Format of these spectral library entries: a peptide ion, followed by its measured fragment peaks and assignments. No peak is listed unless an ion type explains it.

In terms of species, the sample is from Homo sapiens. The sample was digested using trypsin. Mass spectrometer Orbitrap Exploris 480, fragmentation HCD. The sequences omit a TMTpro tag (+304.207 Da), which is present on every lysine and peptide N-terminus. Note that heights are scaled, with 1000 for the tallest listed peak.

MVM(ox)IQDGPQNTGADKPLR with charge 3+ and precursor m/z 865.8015
'175.1190': 510 [y1]
'305.2145': 388 [intact tag]
'368.2293': 114 [y3-NH3]
'385.2558': 415 [y3]
'408.2597': 268 [a1]
'409.2825': 402 [y4 2+]
'436.2547': 1000 [b1]
'507.3281': 441 [a2]
'535.3231': 862 [b2]
'618.3600': 526 [b3-CH4SO]
'682.3588': 462 [b3]
'731.4449': 253 [b4-CH4SO]
'779.4365': 434 [y12 2+]
'795.4419': 146 [b4]
'800.5298': 123 [y4-NH3]
'817.5571': 930 [y4]
'859.5016': 133 [b5-CH4SO]
'974.5291': 438 [b6-CH4SO]
'1031.5521': 124 [b7-CH4SO]
'1038.5277': 124 [b6]
'1060.6426': 296 [y7]
'1161.6907': 241 [y8]
'1275.7346': 253 [y9]
'1500.8485': 158 [y11]
'1557.8673': 452 [y12]
'1672.8947': 174 [y13]
Reliability: high, 99%